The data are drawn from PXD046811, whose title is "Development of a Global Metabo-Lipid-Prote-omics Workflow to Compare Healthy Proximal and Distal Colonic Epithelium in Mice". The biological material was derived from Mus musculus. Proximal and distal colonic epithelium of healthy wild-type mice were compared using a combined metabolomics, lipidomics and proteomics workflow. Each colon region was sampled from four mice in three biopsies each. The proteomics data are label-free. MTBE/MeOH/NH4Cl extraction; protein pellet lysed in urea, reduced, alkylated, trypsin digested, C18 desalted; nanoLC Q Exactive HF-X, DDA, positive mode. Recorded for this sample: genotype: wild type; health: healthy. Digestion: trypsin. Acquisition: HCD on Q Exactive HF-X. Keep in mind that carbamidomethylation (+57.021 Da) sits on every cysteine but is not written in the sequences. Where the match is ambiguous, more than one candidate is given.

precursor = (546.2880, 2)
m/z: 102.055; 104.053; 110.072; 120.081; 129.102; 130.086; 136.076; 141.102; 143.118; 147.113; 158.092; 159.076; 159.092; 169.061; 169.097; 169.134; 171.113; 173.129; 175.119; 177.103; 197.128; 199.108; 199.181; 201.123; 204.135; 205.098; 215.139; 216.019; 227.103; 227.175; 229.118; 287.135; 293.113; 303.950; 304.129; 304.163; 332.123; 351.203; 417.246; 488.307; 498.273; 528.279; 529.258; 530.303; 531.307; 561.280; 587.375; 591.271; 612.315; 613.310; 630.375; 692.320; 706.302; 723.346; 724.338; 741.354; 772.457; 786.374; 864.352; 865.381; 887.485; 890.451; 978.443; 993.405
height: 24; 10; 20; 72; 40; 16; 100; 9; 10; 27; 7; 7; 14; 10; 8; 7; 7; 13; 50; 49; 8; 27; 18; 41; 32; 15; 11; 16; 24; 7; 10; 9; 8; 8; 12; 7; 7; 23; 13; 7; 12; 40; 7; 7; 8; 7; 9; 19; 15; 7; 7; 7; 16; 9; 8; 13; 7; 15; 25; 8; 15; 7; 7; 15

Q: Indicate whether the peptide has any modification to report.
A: No modifications to list.

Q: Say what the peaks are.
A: 147.11 (y1); 488.31 (y4); 587.38 (y5); 772.46 (y7); 887.49 (y8); 205.10 (b2); 129.10 (y1-H2O); 130.09 (y1-NH3); 177.10 (a2); 102.06 (imm E); 120.08 (imm F)

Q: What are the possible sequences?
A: GFDNAVELVK
Probability correct: 0.90
Likely co-fragmented peptide: EGYENFFGK, 2+, precursor 545.75. Ions: 204.14 (y2); 351.20 (y3); 498.27 (y4); 612.32 (y5); 741.35 (y6)